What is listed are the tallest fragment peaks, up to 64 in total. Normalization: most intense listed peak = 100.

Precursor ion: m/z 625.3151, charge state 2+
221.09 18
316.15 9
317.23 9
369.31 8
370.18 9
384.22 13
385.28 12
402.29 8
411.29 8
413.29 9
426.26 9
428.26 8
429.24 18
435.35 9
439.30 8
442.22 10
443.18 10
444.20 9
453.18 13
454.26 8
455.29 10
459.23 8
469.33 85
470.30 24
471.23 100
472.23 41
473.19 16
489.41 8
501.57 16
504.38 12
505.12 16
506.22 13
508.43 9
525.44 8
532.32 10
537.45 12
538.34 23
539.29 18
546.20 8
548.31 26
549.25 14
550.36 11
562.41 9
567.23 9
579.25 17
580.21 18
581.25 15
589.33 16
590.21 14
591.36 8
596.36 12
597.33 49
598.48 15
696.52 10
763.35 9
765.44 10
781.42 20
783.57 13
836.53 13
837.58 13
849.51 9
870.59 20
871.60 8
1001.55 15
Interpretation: TFMSSVQPPQK
Assignment confidence: very strong
Modified residues: none; Molecular formula: C55H88N14O17S; Share of listed intensity explained: 30%; Bond coverage: 6 of 10; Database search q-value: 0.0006; Protein match: Mitochondrial RNA binding complex 1 subunit (TCDM_03925, V5BHU4); Species: Trypanosoma cruzi; Order taken from the database: T1-F2, P8-K11
Peak annotations: 469.33 = y(4), 597.33 = y(5), 696.52 = y(6), 783.57 = y(7), 870.59 = y(8), 1001.55 = y(9), 781.42 = b(7), 765.44 = y(7)-H2O, 763.35 = b(7)-H2O, 221.09 = a(2), 439.30 = a(4), 470.30 = y(4) iso1, 598.48 = y(5) iso1, 871.60 = y(8) iso1

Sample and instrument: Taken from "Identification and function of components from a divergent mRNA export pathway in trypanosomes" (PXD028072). The sample was obtained from Trypanosoma cruzi Dm28c. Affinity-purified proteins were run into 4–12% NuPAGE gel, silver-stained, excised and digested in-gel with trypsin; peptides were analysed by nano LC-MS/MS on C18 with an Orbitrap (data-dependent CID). Experimental condition: strain: Dm28c; treatment: pull-down bait TceIF4AIII. Protease used: trypsin. MS/MS acquired on LTQ Orbitrap XL ETD. Fragment masses are of low resolution, good to about 0.5 m/z.